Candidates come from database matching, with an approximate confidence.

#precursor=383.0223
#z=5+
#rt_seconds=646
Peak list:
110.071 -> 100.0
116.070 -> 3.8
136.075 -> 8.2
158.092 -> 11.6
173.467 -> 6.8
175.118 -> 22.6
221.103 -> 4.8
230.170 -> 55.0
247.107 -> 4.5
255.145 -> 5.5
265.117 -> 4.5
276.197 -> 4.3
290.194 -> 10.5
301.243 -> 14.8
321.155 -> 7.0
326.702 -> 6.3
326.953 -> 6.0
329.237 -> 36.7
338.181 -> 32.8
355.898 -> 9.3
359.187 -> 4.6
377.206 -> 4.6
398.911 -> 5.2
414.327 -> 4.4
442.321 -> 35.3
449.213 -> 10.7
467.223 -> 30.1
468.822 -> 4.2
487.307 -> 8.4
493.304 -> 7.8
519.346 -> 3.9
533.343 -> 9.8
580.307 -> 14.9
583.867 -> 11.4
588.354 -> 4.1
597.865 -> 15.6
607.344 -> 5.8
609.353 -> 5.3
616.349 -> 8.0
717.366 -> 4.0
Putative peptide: [TMT6plex]-VIHK[TMT6plex]EEHIEYR
Reliability: 0.99
Elemental formula: C81[13C]8H141N21[15N]2O23 | Monoisotopic mass: 1910.0780 Da | Precursor error: -1.5 ppm | Share of listed intensity explained: 84% | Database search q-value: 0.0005 | Taxon: Chaetomium thermophilum | Neutral mass: 1910.075 Da | Stretches of unproven order: none
Labelled peaks:
ion	m/z
Imm-H	110.071
Imm-Y	136.075
y1-17	158.092
y1	175.118
cleaved tag	230.170
b3(2+)	290.194
a1	301.243
y2-17	321.155
b1	329.237
y2	338.181
b5(3+)	355.898
y5(2+)	359.187
b6(3+)	398.911
a2	414.327
b2	442.321
y3-18	449.213
y3	467.223
b4(2+)	468.822
K[TMT6plex]E internal	487.307
b5(2+)	533.343
y4	580.307
b6(2+)	597.865
K[TMT6plex]EE internal	616.349
y5	717.366

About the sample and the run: The material is from Thermochaetoides thermophila. The sample: strain: CGMCC 3.17990; material: mycelium; medium: CCM medium; time: 3 days growth; temperature: 30, 50 and 55 °C mixed in one TMT set; fraction: 16. Digested with trypsin. Instrument and fragmentation method: Q Exactive Plus, HCD.